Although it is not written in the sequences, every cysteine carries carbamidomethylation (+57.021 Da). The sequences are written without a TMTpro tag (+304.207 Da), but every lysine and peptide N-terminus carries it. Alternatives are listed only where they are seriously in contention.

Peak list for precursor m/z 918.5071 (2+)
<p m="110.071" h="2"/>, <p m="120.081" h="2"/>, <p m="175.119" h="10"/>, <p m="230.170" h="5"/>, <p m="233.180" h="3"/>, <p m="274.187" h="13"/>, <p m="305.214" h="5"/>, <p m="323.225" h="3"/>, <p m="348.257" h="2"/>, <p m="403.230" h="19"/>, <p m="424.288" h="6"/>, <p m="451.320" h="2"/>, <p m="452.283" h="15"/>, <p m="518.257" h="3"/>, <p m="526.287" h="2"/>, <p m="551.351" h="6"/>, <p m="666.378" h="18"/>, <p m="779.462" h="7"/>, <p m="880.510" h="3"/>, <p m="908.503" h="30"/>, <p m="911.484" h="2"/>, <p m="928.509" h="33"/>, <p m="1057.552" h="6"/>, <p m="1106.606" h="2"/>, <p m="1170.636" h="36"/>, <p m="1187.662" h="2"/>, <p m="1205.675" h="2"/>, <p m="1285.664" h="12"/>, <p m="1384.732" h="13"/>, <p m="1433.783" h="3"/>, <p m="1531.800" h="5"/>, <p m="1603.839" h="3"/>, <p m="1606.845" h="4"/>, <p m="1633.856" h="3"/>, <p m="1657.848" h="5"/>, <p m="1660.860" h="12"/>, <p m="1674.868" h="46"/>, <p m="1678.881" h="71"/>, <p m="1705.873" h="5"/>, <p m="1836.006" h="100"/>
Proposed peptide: FVDLEPTVIDEVR
Confidence in the match: confident
Mods: only the fixed ones
Monoisotopic mass: 1835.0001 Da
Cleavages seen: 11 of 12
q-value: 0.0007
Measured neutral mass: 1835.000 Da
Order not fixed by the main ion series: P6-T7
Labelled peaks:
y1	175.12
y2	274.19
y3	403.23
y4	518.26
y8	928.51
y9	1057.55
y10	1170.64
y11	1285.66
y12	1384.73
b1	452.28
b2	551.35
b3	666.38
b4	779.46
b5	908.50
b7	1106.61
b8	1205.68
b10	1433.78
y8-NH3	911.48
b8-H2O	1187.66
a1	424.29
a5	880.51
parent	1836.01
PTVID internal	526.29
immonium F	120.08
cleaved tag	305.21

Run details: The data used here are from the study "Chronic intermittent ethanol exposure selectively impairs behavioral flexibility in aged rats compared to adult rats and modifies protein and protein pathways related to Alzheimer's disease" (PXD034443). The analysed material came from Rattus norvegicus. Recorded for this sample: material: hippocampus; time: aged (70 weeks old at start); tmt mix: ethanol gavage and water gavage rats; fraction: 20. Protein digestion was performed with trypsin. Data were collected on Q Exactive HF.